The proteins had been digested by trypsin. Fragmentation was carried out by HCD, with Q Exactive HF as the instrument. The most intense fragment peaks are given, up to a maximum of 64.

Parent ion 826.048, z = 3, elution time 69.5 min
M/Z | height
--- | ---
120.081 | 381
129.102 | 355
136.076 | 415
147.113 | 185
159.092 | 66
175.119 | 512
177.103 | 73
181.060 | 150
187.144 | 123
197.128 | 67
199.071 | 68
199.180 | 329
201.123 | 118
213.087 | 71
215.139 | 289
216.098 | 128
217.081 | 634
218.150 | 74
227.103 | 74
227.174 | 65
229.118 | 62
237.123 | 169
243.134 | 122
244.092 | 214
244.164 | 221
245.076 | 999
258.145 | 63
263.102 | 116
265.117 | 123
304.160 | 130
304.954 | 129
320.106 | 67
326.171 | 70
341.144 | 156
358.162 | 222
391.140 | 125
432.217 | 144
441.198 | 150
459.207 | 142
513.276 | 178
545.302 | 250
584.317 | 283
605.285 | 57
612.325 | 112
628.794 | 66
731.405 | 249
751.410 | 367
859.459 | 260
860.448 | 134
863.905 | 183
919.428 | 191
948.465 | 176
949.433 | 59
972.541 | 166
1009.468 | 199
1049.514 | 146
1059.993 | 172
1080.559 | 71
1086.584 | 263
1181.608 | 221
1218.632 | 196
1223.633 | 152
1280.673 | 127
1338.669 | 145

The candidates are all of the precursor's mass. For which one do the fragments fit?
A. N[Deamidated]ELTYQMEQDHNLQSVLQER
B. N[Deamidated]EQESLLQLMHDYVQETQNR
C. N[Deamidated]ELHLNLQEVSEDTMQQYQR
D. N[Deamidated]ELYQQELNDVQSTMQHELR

(A)

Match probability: 95%
Identified fragments: y1 (175.119); y2 (304.160); y3 (432.217); y4 (545.302); y6 (731.405); y7 (859.459); y8 (972.541); y9 (1086.584); y10 (1223.633); y10++ (612.325); y11 (1338.669); y14++ (863.905); y16++ (1009.468); y17++ (1059.993); b2 (245.076); b3 (358.162); b4 (459.207); y15-NH3++ (919.428); b4-H2O (441.198); a2 (217.081); internal LT-CO (187.144); internal LT-H2O (197.128); internal LT (215.139); internal QS (216.098); internal TY-CO (237.123); internal EL (243.134); internal QD (244.092); internal TY (265.117); immonium Y (136.076)